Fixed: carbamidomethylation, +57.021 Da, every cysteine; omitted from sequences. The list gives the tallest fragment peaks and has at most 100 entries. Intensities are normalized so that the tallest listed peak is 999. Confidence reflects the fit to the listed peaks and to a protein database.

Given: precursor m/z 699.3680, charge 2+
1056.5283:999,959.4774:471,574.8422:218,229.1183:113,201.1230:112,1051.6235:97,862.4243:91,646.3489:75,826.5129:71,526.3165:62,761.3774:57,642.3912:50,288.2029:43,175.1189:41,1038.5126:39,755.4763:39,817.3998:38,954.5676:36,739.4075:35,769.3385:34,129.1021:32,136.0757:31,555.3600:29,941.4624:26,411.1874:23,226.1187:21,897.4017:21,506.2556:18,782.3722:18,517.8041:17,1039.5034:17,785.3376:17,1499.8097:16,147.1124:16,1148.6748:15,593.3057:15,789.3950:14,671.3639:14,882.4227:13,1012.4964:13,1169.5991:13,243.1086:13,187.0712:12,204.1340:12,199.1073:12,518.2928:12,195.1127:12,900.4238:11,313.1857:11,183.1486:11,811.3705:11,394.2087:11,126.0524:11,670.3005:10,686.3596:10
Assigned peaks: 175.1189 [y1+] | 195.1127 [internal PP] | 199.1073 [internal PT] | 201.1230 [a2+] | 229.1183 [b2+] | 288.2029 [y2+] | 411.1874 [internal PPTD] | 518.2928 [y4+] | 646.3489 [y5+] | 761.3774 [y6+] | 862.4243 [y7+] | 941.4624 [y8-H2O+] | 959.4774 [y8+] | 1038.5126 [y9-H2O+] | 1039.5034 [y9-NH3+] | 1056.5283 [y9+]
Peptide: DLLPPTDQTELR - 99%
Elemental formula: C60H100N16O22
Precursor error: +1.2 ppm
Share of listed intensity explained: 65%
Bonds covered: 9 of 11
Protein match: Uncharacterized protein (g.33660, A0A1B6GWR2)
Residues: 210-221
Order not shown by the fragments: D1-L2, T9-E10

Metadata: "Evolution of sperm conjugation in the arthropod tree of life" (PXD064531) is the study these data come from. The sample: organism: Cuerna striata; material: spermatostyles (pooled from several males); extract: SDS-PAGE gel slice, in-gel tryptic digest; fraction: gel slice 3. Digestion enzyme: trypsin. MS instrument: Orbitrap Fusion Lumos.